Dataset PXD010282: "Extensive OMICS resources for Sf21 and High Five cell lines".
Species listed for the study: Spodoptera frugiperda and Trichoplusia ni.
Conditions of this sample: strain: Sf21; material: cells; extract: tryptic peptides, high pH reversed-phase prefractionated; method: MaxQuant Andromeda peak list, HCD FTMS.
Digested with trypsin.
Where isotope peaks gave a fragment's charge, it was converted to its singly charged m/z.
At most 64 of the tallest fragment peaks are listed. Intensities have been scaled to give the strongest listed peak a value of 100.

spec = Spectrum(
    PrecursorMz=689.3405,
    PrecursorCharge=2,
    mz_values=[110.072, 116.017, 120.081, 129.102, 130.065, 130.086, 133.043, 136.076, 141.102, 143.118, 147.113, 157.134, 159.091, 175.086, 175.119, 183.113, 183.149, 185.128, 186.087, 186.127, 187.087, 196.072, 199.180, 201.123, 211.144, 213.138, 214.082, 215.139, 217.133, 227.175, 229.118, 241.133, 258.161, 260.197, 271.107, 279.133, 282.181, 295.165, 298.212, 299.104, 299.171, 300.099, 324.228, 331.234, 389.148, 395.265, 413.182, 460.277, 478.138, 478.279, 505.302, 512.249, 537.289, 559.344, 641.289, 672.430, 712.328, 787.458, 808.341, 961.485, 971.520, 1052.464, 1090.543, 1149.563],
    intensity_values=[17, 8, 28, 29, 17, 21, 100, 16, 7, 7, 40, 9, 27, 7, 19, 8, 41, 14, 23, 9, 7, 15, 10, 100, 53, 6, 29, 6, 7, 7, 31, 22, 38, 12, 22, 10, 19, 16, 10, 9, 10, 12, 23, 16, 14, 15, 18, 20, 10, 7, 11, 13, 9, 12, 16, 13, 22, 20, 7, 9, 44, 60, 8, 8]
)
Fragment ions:
129.102  y1-H2O
130.086  y1-NH3
133.043  Imm-C(cam)
147.113  y1
159.091  Imm-W
201.123  a2
229.118  b2
260.197  y2
331.234  y3
389.148  b3
460.277  y4
478.138  internal-C(+57.02)W(+15.99)D
559.344  y5
672.430  y6
787.458  y7
971.520  y8-H2O
1149.563  y9
Best match: DLC(+57.02)W(+15.99)DLVEALK - probable
Chemical formula: C61H96N14O20S
Cleavages seen: 9 of 10
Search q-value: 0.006
Stretches of unproven order: D1-L2